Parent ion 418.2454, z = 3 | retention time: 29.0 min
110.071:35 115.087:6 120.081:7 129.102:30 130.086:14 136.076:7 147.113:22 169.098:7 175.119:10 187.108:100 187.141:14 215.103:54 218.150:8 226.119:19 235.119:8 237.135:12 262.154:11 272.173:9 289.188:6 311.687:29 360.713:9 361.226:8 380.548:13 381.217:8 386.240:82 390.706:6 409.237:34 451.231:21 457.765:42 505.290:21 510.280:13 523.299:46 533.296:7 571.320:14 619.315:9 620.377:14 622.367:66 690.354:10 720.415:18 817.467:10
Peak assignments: 110.071 (imm. H); 175.119 (y1); 272.173 (y2); 360.713 (y6²⁺); 380.548 (y10³⁺); 409.237 (y3); 457.765 (y8²⁺); 510.280 (y4); 720.415 (y6); 817.467 (y7)
Call: IPQPPPITHPR (99%)
Mods: none
Protein match: RILP-like protein 1 (Rilpl1, Q9JJC6)
Location: 337-347

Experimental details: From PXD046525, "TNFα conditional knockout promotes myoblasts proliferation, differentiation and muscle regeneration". Species: Mus musculus. Conditions of this sample: material: primary myoblasts; genotype: floxed control (Tnf flox); time: 2 days differentiation; extract: cytoplasmic protein fraction. The enzyme used for digestion was trypsin. Instrument used: Orbitrap Exploris 480. Fragmentation used: HCD.